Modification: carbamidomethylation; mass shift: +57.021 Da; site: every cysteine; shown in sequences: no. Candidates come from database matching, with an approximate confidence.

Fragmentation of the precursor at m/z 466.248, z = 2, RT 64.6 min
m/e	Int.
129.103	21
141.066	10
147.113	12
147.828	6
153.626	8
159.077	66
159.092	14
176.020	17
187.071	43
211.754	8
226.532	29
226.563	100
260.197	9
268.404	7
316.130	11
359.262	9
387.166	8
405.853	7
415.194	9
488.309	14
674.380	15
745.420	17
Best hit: DAAWEVLK [confident]
Modified residues: none; Cleavages seen: 6 of 7
Marked peaks: 159.077 is a2 | 187.071 is b2 | 129.103 is y1-H2O | 745.420 is y6 | 674.380 is y5 | 159.092 is imm. W | 488.309 is y4 | 147.113 is y1 | 316.130 is int WE | 260.197 is y2 | 359.262 is y3 | 415.194 is int WEV | 387.166 is int AWE

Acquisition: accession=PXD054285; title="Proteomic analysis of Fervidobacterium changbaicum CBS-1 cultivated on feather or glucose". Source species: Fervidobacterium changbaicum. Recorded for this sample: strain: CBS-1; genome: CP026721. The digestion used trypsin. Instrument of acquisition: Orbitrap Exploris 480.